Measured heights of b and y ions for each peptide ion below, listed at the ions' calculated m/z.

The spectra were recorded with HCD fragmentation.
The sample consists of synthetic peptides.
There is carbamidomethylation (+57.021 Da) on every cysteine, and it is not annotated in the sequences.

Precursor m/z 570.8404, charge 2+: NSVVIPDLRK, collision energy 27
147.113 1 y1
202.082 22 b2
301.151 63 b3
303.214 1 y2
314.692 2 y5^2
371.235 3 y6^2
400.219 48 b4
416.298 23 y3
420.769 5 y7^2
470.303 17 y8^2
513.303 10 b5
513.819 6 y9^2
531.325 2 y4
610.356 1 b6
628.378 100 y5
725.383 1 b7
741.462 54 y6
840.530 84 y7
939.599 16 y8

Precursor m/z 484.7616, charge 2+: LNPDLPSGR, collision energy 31
175.119 16 y1
208.616 2 y4^2
228.134 31 b2
319.172 4 y3
371.198 100 y7^2
416.225 60 y4
428.220 4 y8^2
529.309 48 y5
644.336 18 y6
741.389 92 y7
855.432 7 y8

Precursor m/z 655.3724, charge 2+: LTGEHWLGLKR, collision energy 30
175.119 56 y1
215.139 19 b2
303.214 7 y2
455.275 82 y7^2
473.319 44 y4
519.796 16 y8^2
538.262 31 b5
548.307 75 y9^2
586.404 53 y5
598.830 100 y10^2
724.341 19 b6
772.483 85 y6
837.425 18 b7
894.447 33 b8
909.542 43 y7
1007.531 8 b9
1095.606 41 y9
1135.626 8 b10

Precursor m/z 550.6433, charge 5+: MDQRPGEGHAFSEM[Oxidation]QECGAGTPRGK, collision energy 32
147.113 29 y1
204.134 18 y2
229.148 11 y4^2
343.701 16 y7^2
372.212 37 y8^2
452.227 75 y9^2
457.288 79 y4
504.719 24 b9^2
530.554 24 b14^3
531.234 30 b4
540.238 34 b10^2
558.336 19 y5
580.777 20 y11^2
613.772 13 b11^2
615.357 100 y6
657.288 34 b12^2
686.394 22 y7
721.810 70 b13^2
743.416 61 y8
795.327 40 b14^2
859.357 16 b15^2
903.447 30 y9

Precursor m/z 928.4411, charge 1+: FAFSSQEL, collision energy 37
132.102 22 y1
219.113 100 b2
366.181 15 b3
453.213 4 b4

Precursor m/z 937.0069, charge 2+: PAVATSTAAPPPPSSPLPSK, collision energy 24
147.113 1 y1
169.097 3 b2
234.145 1 y2
268.166 6 b3
331.198 7 y3
339.203 8 b4
440.250 7 b5
444.282 1 y4
527.282 4 b6
541.334 3 y5
552.308 2 y11^2
628.330 4 b7
699.367 11 b8
715.398 1 y7
770.404 38 b9
812.451 1 y8
852.962 1 y18^2
867.457 3 b10
909.504 5 y9
964.510 1 b11
1006.557 9 y10
1061.563 1 b12
1103.609 100 y11
1174.647 16 y12
1245.684 7 y13
1332.679 1 b15
1346.731 4 y14
1433.763 4 y15
1534.811 2 y16
1542.816 1 b17
1605.848 1 y17
1704.917 1 y18

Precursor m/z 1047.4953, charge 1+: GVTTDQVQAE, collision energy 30
148.060 22 y1
157.097 15 b2
219.098 8 y2
258.145 47 b3
347.156 43 y3
359.193 18 b4
474.219 57 b5
574.283 29 y5
602.278 100 b6
701.346 99 b7
829.405 24 b8
900.442 28 b9

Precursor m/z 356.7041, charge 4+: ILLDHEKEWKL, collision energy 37
132.102 24 y1
227.175 10 b2
260.197 100 y2
288.163 4 y4^2
446.276 20 y3
485.261 31 y7^2
542.775 25 y8^2
575.319 7 y4
599.317 3 y9^2
703.414 15 y5
832.456 14 y6
969.515 3 y7
1084.542 3 y8

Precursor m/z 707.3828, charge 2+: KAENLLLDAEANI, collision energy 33
132.102 20 y1
200.139 31 b2
246.145 85 y2
317.182 17 y3
329.182 12 b3
335.200 11 b6^2
391.742 11 b7^2
443.225 8 b4
446.225 3 y4
449.256 29 b8^2
484.774 22 b9^2
549.295 11 b10^2
556.309 56 b5
584.814 4 b11^2
669.393 99 b6
745.373 2 y7
782.477 79 b7
897.504 100 b8
968.541 77 b9
1097.584 67 b10
1168.621 41 b11
1282.664 11 b12

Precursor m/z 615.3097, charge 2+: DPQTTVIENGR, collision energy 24
175.119 2 y1
213.087 18 b2
232.140 6 y2
341.146 25 b3
344.193 1 y6^2
346.183 19 y3
394.717 1 y7^2
442.193 44 b4
445.241 1 y8^2
475.226 47 y4
509.270 18 y9^2
543.241 12 b5
557.796 47 y10^2
588.310 100 y5
642.309 15 b6
687.378 65 y6
755.393 10 b7
788.426 89 y7
884.436 3 b8
889.474 85 y8
998.479 1 b9
1017.532 21 y9

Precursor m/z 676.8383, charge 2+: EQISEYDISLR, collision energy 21
175.119 6 y1
258.108 44 b2
288.203 5 y2
371.193 16 b3
375.235 31 y3
458.225 2 b4
488.319 10 y4
491.746 3 y8^2
548.288 17 y9^2
603.346 29 y5
612.317 2 y10^2
750.330 1 b6
766.409 57 y6
865.357 2 b7
895.452 28 y7
978.441 2 b8
982.484 100 y8
1095.568 46 y9

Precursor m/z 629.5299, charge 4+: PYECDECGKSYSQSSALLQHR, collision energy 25
175.119 14 y1
261.123 37 b2
277.164 17 y4^2
312.178 26 y2
333.706 26 y5^2
369.224 25 y6^2
390.166 20 b3
412.741 20 y7^2
440.236 78 y3
456.257 11 y8^2
553.320 100 y4
563.802 12 y10^2
574.618 9 y15^3
613.726 9 b10^2
617.632 28 y16^3
665.224 20 b5
666.405 61 y5
688.849 23 y12^2
695.258 9 b11^2
709.318 37 y18^3
737.442 43 y6
738.774 10 b12^2
752.332 78 y19^3
794.266 20 b6
802.803 20 b13^2
806.686 53 y20^3
824.474 22 y7
846.319 12 b14^2
911.506 17 y8
925.354 31 b16^2
981.896 19 b17^2
1063.473 14 y18^2